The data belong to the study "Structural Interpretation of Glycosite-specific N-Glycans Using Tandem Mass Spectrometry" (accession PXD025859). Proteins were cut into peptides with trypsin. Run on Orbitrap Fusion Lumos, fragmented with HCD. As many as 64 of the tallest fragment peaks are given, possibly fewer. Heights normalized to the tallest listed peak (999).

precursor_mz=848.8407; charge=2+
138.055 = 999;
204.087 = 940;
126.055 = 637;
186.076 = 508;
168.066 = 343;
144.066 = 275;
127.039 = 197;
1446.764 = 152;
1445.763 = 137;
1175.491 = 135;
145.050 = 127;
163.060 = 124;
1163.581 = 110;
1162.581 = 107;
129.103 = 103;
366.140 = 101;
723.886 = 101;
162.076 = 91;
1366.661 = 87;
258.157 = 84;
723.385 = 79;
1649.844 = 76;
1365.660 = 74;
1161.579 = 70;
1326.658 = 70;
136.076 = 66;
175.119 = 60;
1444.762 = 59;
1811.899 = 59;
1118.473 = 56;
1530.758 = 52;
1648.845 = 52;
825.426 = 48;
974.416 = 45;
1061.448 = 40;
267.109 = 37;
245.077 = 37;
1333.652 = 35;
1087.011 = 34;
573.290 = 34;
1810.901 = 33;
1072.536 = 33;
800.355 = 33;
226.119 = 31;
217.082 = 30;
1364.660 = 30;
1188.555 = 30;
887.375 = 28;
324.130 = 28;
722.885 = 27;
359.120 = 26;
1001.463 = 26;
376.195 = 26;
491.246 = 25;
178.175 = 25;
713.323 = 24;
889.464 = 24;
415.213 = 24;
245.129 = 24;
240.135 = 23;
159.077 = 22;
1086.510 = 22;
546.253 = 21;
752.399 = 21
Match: N[Deamidated]Q[Deamidated]GGYGGSSSSSSYGSGR (0.90)
Monoisotopic mass: 1695.6609 Da
Error: +3.5 ppm
Backbone bonds with an ion: 10 of 17
Neutral mass: 1695.667 Da
Residues the ladder does not order: N1-Q2, S12-Y14, G15-G17
Ion assignments:
175.12: y1
376.20: y4
713.32: y7
800.36: y8
974.42: y10
1061.45: y11
1118.47: y12
1175.49: y13
245.08: b2
359.12: b4
217.08: a2
136.08: imm Y